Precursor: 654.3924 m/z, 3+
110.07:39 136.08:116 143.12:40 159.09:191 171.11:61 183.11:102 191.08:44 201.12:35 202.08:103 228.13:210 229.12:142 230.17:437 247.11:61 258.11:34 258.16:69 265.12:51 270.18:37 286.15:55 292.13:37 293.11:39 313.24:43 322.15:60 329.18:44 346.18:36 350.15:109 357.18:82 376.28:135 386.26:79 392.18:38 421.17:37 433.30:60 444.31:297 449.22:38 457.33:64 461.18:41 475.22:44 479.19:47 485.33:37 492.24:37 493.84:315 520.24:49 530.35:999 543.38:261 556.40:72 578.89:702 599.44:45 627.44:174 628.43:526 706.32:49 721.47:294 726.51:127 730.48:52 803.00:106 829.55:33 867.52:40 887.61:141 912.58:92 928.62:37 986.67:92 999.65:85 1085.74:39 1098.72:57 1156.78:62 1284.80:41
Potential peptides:
1. GAVEYWVAVVK[+229.1629]PGK[+229.1629] | near certain, 99%
Calculated monoisotopic mass: 1960.1552 Da
Explained peaks: 530.35 -> y3, 578.89 -> y7(2+), 628.43 -> y8(2+), 230.17 -> whole tag, 493.84 -> y5(2+), 444.31 -> y4(2+), 721.47 -> y9(2+), 543.38 -> y6(2+), 228.13 -> b3, 159.09 -> Imm-W, 627.44 -> AVVK[+229.1629] internal, 229.12 -> VE internal, 887.61 -> y4, 376.28 -> y1, 136.08 -> Imm-Y, 350.15 -> YW internal, 803.00 -> y10(2+), 986.67 -> y5, 357.18 -> b4, 556.40 -> VVK[+229.1629] internal, 258.16 -> WV-CO internal, 457.33 -> VK[+229.1629] internal, 1156.78 -> y7, 171.11 -> AV internal, 433.30 -> y2, 322.15 -> YW-CO internal, 286.15 -> WV internal, 265.12 -> EY-CO internal, 520.24 -> b5, 706.32 -> b6, 479.19 -> EYW internal, 329.18 -> a4, 461.18 -> EYW-H2O internal, 143.12 -> AV-CO internal, 867.52 -> y11(2+), 1085.74 -> y6, 293.11 -> EY internal, 449.22 -> YWV internal, 392.18 -> VEY internal, 492.24 -> a5, 485.33 -> y5-NH3(2+), 270.18 -> VAV internal, 201.12 -> VE-CO internal

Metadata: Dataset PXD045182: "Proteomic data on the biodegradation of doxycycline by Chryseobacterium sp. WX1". Species sampled: Chryseobacterium sp. P567. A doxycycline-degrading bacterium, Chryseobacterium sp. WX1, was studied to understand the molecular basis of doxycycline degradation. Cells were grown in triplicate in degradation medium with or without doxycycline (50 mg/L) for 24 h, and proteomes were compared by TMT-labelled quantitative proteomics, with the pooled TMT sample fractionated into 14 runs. Sample details: strain: WX1; material: cells; time: 24 h; medium: doxycycline degradation medium. Enzyme used for proteolysis: trypsin. Fragmentation was carried out by HCD, with Orbitrap Exploris 480 as the instrument.